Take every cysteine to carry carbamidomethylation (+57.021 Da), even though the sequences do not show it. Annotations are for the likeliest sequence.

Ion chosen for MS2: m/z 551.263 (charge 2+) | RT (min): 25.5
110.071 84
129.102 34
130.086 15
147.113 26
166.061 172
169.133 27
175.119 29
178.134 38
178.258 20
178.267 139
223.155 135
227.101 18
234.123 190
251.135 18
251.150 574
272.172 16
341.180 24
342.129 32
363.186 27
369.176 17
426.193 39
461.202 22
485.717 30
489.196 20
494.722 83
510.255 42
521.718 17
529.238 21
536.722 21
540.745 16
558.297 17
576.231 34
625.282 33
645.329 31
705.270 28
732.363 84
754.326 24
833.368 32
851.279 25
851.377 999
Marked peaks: 851.38 [y7]; 251.15 [b2]; 223.16 [a2]; 110.07 [imm H]; 494.72 [y8^2+]; 510.26 [y4]; 426.19 [y7^2+]; 129.10 [y1-H2O]; 576.23 [internal PEDFS]; 625.28 [y5]; 342.13 [internal PED]; 833.37 [y7-H2O]; 485.72 [y8-H2O^2+]; 705.27 [internal PEDFSE]; 363.19 [y3]; 147.11 [y1]; 754.33 [y6]; 489.20 [internal PEDF]; 227.10 [internal PE]; 130.09 [y1-NH3]
First choice: LHPEDFSEK
P(correct): 0.99
Formula: C49H72N12O17 | Explained intensity: 71% | Cleavages seen: 7 of 8 | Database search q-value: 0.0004 | Protein: NADH dehydrogenase [ubiquinone] 1 subunit C2 (NDUFC2, A0A096MW31) | Residues: 95-103 | Stretches of unproven order: S7-E8

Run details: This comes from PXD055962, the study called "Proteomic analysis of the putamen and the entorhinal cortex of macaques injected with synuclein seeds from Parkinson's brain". Recorded for this sample: organism: Papio (baboon). The digestion used trypsin. The instrument was Orbitrap Fusion Lumos, and the fragmentation method was HCD.